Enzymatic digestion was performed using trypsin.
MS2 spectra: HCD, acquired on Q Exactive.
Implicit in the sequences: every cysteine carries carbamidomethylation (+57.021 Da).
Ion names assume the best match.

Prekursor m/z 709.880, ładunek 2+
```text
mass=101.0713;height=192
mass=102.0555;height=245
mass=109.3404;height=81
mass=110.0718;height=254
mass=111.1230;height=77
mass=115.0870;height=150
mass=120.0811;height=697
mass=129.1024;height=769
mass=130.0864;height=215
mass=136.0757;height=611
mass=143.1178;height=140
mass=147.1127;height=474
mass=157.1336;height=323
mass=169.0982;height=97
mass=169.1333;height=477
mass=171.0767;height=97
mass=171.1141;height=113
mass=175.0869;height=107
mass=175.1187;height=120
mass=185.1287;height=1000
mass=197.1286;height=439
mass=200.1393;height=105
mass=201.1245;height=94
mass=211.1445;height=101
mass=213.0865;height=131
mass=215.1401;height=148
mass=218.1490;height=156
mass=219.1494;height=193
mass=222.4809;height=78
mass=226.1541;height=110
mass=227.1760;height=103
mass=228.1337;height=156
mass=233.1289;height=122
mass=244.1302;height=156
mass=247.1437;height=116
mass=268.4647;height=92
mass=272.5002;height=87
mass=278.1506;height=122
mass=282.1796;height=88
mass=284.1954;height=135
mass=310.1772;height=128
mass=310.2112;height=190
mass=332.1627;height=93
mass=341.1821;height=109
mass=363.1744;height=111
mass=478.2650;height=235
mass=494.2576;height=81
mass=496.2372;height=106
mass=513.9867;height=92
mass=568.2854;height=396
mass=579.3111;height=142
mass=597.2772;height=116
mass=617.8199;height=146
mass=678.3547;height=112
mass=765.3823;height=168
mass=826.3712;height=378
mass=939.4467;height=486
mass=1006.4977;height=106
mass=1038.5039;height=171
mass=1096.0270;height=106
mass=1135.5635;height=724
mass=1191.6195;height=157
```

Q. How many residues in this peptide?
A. It contains 13 residues.

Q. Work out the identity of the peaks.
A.
147.1127,y1
310.1772,y2
496.2372,y4
597.2772,y5
826.3712,y7
939.4467,y8
1038.5039,y9
1135.5635,y10
568.2854,y10++
617.8199,y11++
185.1287,b2
284.1954,b3
129.1024,y1-H2O
130.0864,y1-NH3
157.1336,a2
143.1178,int AV-CO
169.1333,int VP-CO
171.1141,int AV
197.1286,int VP
200.1393,int IN-CO
228.1337,int IN
310.2112,int PVI
136.0757,Y immonium

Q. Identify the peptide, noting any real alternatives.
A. LAVPVINDTADYK (0.99)

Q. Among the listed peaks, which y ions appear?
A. y1, y2, y4, y5, y7, y8, y9, y10 and y11.